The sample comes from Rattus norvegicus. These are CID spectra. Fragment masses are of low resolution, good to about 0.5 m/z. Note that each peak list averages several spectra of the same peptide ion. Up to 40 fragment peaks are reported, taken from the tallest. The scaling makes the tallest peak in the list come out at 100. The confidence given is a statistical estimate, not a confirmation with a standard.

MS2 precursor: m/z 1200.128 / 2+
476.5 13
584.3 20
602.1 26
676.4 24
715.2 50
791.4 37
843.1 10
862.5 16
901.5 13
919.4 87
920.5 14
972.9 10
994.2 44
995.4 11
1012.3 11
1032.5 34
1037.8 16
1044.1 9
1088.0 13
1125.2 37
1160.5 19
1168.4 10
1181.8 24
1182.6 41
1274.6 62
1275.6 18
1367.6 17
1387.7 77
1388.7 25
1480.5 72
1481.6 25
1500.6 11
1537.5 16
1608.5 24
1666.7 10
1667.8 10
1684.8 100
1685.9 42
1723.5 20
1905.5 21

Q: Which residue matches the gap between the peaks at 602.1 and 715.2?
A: A difference of 113.1 is observed; it matches leucine or isoleucine (L/I), residue mass 113.1.

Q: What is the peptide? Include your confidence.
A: Q(pyro)LTEM(ox)LPSILNQLGADSLTSLR (near certain, 99%)

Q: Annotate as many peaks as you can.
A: b5 at 602.1, y6 at 676.4, b6 at 715.2, y7 at 791.4, y16^2+ at 843.1, y8 at 862.5, y9 at 919.4, y9 iso1 at 920.5, y18^2+ at 972.9, b9 at 1012.3, y10 at 1032.5, y19^2+ at 1037.8, y20^2+ at 1088.0, y11 at 1160.5, y12 at 1274.6, y12 iso1 at 1275.6, b12 at 1367.6, y13 at 1387.7, y13 iso1 at 1388.7, b13 at 1480.5, b13 iso1 at 1481.6, y14 at 1500.6, y16 at 1684.8, y16 iso1 at 1685.9